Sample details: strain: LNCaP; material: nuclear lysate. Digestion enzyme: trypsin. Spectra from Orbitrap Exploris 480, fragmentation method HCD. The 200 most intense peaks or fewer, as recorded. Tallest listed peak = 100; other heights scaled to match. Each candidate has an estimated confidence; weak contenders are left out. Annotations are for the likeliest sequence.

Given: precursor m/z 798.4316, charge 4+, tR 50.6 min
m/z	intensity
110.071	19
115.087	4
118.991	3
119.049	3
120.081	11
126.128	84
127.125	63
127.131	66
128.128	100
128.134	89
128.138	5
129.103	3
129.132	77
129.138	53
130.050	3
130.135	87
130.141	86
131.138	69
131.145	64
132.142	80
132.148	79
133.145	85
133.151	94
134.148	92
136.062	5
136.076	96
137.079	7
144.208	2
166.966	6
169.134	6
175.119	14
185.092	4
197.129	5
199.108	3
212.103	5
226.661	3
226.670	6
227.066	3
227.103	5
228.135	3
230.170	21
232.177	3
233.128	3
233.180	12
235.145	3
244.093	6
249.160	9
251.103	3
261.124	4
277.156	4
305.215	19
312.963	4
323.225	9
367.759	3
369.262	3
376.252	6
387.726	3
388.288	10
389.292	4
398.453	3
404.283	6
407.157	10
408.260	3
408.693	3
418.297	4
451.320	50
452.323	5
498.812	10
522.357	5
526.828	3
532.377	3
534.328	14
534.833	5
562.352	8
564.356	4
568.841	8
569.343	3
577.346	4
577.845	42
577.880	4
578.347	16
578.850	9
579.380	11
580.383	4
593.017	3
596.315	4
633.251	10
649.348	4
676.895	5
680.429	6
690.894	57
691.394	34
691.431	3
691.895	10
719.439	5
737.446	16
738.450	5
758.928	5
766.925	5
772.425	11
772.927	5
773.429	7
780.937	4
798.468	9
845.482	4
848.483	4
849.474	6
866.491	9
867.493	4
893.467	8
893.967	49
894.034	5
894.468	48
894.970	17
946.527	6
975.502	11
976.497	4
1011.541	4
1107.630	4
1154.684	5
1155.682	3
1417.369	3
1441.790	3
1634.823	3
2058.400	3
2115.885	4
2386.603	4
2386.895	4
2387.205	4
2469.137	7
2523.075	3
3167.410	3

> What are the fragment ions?
tag reporter (126.128); tag reporter (127.125); tag reporter (127.131); tag reporter (128.128); tag reporter (128.134); tag reporter (128.138); tag reporter (129.132); tag reporter (129.138); tag reporter (130.135); tag reporter (130.141); tag reporter (131.138); tag reporter (131.145); tag reporter (132.142); tag reporter (132.148); tag reporter (133.145); tag reporter (133.151); tag reporter (134.148); immonium Y (136.076); immonium Y 13C (137.079); internal-SP (185.092); internal-PE-CO (199.108); internal-PE (227.103); internal-QD (244.093); internal-YL-CO (249.160); internal-YL (277.156); cleaved tag (305.215); b1²⁺ (369.262); internal-YQD (407.157); y1 (451.320); y1 13C (452.323); b3²⁺ (498.812); b4²⁺ (534.328); b4²⁺ 13C (534.833); y2-NH3 (562.352); b5-H2O²⁺ (568.841); b5-H2O²⁺ 13C (569.343); b5²⁺ (577.845); b5²⁺ 13C (578.347); b5²⁺ 13C2 (578.850); y2 (579.380); y2 13C (580.383); internal-PEYQD (633.251); y3 (680.429); b7²⁺ (690.894); b7²⁺ 13C (691.394); b7²⁺ 13C2 (691.895); y4-H2O (719.439); y4 (737.446); y4 13C (738.450); b8²⁺ (772.425); b8²⁺ 13C (772.927); b8²⁺ 13C2 (773.429); y5-H2O (848.483); y5 (866.491); y5 13C (867.493); b10²⁺ (893.967); b10²⁺ 13C (894.468); b10²⁺ 13C2 (894.970); b11²⁺ (975.502); b5 (1154.684); b5 13C (1155.682)

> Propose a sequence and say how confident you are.
[+304.2071]-K[+304.2071]MQASPEYQDYVYLEGTQK[+304.2071], probability 0.99